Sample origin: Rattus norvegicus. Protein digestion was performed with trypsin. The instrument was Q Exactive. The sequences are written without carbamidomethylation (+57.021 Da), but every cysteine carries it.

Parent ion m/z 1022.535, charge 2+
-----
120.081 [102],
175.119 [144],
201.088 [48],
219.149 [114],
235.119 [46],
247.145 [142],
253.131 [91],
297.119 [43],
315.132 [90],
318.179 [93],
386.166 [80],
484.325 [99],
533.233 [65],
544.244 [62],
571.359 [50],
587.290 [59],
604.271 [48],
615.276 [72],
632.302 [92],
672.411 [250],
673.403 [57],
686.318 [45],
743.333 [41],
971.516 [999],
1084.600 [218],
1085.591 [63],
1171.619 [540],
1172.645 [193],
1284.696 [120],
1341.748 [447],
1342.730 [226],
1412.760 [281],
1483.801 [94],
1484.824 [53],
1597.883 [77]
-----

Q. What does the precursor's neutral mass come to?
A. 2043.055 Da = 2 × (m/z − 1.00728).

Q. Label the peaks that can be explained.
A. y1 175.119, y4 484.325, y5 571.359, y6 672.411, y9 971.516, y10 1084.600, y11 1171.619, y12 1284.696, y13 1341.748, y14 1412.760, y15 1483.801, y16 1597.883, b2 247.145, b3 318.179, b6 632.302, b5-NH3 544.244, b6-NH3 615.276, b7-NH3 686.318, b8-NH3 743.333, a2 219.149, internal-AE 201.088, internal-AEN-H2O 297.119, internal-AEN 315.132, internal-AENA 386.166, F immonium 120.081

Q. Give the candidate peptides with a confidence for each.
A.
  VFAENAAGLSLPSDTSPLVR	99%

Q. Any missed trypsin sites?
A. The peptide contains none.

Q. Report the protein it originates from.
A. Titin (Ttn, A0A8I5ZUN3), residues 26382 to 26401.

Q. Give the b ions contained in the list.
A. b2, b3 and b6.